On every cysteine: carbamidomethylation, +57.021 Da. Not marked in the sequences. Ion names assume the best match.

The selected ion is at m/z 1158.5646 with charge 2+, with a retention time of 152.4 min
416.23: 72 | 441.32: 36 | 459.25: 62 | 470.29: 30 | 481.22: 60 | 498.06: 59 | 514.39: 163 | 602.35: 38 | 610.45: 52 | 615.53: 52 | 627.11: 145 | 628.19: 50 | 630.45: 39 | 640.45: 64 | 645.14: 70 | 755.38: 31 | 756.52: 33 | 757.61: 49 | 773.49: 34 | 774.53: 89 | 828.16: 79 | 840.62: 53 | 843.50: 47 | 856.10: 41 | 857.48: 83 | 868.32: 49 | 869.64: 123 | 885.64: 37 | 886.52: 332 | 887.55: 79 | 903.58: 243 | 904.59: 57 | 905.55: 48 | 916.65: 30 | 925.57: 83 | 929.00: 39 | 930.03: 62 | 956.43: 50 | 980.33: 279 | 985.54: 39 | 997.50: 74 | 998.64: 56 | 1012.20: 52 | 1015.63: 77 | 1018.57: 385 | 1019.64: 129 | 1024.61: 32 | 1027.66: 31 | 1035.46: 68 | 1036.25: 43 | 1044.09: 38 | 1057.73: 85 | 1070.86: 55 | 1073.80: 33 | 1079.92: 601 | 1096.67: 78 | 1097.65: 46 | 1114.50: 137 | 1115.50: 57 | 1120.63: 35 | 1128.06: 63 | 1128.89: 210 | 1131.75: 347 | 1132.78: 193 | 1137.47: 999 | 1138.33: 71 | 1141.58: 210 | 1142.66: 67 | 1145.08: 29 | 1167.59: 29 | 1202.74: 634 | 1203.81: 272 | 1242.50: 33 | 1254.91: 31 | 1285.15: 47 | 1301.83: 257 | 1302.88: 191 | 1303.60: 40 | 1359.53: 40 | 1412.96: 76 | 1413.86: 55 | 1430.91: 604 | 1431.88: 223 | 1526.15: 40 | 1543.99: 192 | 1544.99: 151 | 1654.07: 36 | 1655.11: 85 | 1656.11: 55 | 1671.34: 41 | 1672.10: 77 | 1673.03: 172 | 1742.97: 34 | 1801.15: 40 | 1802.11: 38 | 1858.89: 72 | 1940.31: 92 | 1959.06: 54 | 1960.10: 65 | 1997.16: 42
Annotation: b4-18 at 441.32; b4 at 459.25; y4 at 514.39; y5-17 at 610.45; b7-18 at 755.38; y6-17 at 757.61; b7 at 773.49; y6 at 774.53; y7-18 at 885.64; b8 at 886.52; b8 iso1 at 887.55; y7 at 903.58; y7 iso1 at 904.59; y17^2 at 980.33; b9-18 at 997.50; b9 at 1015.63; y8 at 1018.57; y8 iso1 at 1019.64; y19^2 at 1079.92; b10-18 at 1096.67; b10 at 1114.50; b10 iso1 at 1115.50; y9 at 1131.75; y9 iso1 at 1132.78; b11-18 at 1167.59; y10 at 1202.74; y10 iso1 at 1203.81; y11 at 1301.83; y11 iso1 at 1302.88; y12 at 1430.91; y12 iso1 at 1431.88; y13 at 1543.99; y13 iso1 at 1544.99; y14-18 at 1654.07; y14 at 1672.10; y15 at 1801.15; y15 iso1 at 1802.11; y17 at 1959.06; y17 iso1 at 1960.10
ID: (+43.01)-DAQTGEQIEVALDEFIHVMK
Certainty: 70%

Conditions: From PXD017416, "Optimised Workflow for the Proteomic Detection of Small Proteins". Sample from Bacillus subtilis subsp. subtilis str. 168. Experimental condition: strain: 168 trp+; material: cells; extract: Lys-C digest; method: LTQ Orbitrap Elite, CID. Fragment ions were generated by CID. Fragment tolerance: 0.5 m/z.